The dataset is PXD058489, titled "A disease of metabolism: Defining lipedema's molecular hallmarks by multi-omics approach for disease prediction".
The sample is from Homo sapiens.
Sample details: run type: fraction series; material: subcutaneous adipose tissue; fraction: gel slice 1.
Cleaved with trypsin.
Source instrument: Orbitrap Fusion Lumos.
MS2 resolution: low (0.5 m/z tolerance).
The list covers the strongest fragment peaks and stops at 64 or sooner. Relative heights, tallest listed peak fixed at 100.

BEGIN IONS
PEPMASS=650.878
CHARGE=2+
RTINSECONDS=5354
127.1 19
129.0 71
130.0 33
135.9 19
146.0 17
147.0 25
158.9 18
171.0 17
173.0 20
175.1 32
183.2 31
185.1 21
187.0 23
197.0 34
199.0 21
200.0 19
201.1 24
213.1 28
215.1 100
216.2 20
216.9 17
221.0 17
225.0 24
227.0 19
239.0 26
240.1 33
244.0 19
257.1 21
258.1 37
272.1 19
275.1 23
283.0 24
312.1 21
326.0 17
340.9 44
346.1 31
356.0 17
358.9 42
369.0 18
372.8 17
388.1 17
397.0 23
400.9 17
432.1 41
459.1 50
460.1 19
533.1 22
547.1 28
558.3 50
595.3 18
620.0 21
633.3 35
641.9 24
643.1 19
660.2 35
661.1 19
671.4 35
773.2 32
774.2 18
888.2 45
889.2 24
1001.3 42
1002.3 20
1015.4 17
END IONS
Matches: {"KELDEQVALKK": "75%", "QRLETTLALQK": "15%"}
The evidence is split between these peptides.
Precursor neutral mass: 1299.741 Da
Interpreted peaks (top candidate):
m/z 147.0: y1 +K
m/z 275.1: y2 +K
m/z 388.1: y3 +L
m/z 459.1: y4 +A
m/z 558.3: y5 +V
m/z 258.1: b2 +KE
m/z 129.0: y1-H2O
m/z 257.1: y2-H2O
m/z 240.1: b2-H2O
m/z 641.9: prec-H2O++
m/z 460.1: y4 M+1